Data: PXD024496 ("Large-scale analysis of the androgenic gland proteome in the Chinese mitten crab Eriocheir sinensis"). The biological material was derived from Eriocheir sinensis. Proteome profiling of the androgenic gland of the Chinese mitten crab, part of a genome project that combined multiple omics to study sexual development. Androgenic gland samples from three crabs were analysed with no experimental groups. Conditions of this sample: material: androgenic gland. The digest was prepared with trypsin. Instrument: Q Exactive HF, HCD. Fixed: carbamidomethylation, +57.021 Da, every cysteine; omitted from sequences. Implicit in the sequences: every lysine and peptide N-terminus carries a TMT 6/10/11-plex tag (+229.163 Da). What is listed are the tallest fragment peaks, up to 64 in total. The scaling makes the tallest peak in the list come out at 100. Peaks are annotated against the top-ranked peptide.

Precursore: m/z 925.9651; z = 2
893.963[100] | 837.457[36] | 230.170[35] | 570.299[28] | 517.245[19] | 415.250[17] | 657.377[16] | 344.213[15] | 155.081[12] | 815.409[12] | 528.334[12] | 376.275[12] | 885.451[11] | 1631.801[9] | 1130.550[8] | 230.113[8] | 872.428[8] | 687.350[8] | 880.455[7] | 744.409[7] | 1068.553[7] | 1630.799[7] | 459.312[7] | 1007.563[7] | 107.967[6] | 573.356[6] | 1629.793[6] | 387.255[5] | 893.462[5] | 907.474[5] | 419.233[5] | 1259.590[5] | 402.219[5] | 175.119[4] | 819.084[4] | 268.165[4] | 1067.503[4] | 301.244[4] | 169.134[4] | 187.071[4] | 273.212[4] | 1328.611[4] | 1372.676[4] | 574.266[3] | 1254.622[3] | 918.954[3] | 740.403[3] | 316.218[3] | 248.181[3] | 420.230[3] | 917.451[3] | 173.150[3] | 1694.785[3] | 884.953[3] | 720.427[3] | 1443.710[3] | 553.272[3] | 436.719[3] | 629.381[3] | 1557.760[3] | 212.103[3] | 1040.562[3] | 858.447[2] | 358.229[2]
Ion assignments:
  376.28 y1
  344.21 b1
  415.25 b2
  528.33 b3
  657.38 b4
  744.41 b5
  907.47 b6
  1067.50 b7
  1328.61 b9
  459.31 y2-CH4SO
  573.36 y3-CH4SO
  720.43 y4-CH4SO
  880.46 y5-CH4SO
  1130.55 y7-CH4SO
  1259.59 y8-CH4SO
  1372.68 y9-CH4SO
  1443.71 y10-CH4SO
  316.22 a1
  387.26 a2
  629.38 a4
  893.96 prec-CH4SO++
  917.45 prec-NH3++
  230.17 intact tag
Possible peptides:
1) NALESYCFNM(+15.99)K | 0.99
Mods: oxidation on M10; Error: +2.6 ppm; Share of listed intensity explained: 51%; Bond coverage: 9 of 10; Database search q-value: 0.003; Source protein: Heat shock 70 kDa protein cognate 4 (HSP70, B5AMI7)